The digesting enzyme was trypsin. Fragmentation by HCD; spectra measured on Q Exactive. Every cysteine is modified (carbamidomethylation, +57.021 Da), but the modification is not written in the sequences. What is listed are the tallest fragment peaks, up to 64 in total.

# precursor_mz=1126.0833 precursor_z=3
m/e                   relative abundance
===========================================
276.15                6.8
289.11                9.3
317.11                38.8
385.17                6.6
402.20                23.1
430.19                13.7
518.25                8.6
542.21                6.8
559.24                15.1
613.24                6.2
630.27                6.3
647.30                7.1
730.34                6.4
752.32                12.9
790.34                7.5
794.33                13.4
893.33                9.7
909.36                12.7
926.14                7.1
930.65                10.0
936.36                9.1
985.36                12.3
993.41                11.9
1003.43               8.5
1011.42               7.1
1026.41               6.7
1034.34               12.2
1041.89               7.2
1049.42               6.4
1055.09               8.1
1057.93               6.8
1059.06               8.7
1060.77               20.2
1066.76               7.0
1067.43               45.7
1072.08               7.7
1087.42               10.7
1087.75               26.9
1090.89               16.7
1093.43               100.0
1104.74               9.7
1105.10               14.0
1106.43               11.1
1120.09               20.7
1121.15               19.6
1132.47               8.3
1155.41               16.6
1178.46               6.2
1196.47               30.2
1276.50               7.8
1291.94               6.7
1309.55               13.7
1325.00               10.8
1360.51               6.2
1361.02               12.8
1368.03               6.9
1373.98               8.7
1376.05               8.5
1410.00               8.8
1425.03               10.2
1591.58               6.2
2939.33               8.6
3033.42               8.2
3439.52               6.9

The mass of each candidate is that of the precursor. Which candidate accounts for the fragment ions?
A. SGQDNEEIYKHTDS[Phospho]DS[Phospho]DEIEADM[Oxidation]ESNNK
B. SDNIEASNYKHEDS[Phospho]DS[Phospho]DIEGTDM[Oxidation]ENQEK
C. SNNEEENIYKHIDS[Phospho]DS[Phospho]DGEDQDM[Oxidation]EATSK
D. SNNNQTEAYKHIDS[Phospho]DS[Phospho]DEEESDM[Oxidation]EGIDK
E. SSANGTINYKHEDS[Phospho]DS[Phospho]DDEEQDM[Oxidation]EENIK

Answer: B, SDNIEASNYKHEDS[Phospho]DS[Phospho]DIEGTDM[Oxidation]ENQEK. Ion matches (b and y): 0 for A, 20 for B, 1 for C, 1 for D and 0 for E.

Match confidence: 95%
Fragment annotation: 276.15 y2, 289.11 a3, 317.11 b3, 402.20 a4, 430.19 b4, 518.25 y4, 542.21 b5-NH3, 559.24 b5, 613.24 b6-NH3, 630.27 b6, 647.30 y5, 730.34 y6-CH4SO, 752.32 b13++, 794.33 y6, 893.33 b15++, 909.36 y7, 985.36 b17-H3PO4++, 1003.43 y9-CH4SO, 1034.34 b17++, 1041.89 b18-H3PO4++, 1049.42 y9-H2O, 1067.43 y9, 1090.89 b18++, 1093.43 precursor-H3PO4+++, 1104.74 precursor-CH4SO+++, 1106.43 b19-H3PO4++, 1120.09 precursor-H2O+++, 1132.47 y10-CH4SO, 1155.41 b19++, 1178.46 y10-H2O, 1196.47 y10, 1291.94 b22++, 1309.55 y11, 1325.00 y22-H3PO4++, 1360.51 y23-H3PO4++, 1361.02 y23-H3PO4++ isotope, 1373.98 y22++, 1425.03 y24-H3PO4++, 1591.58 y13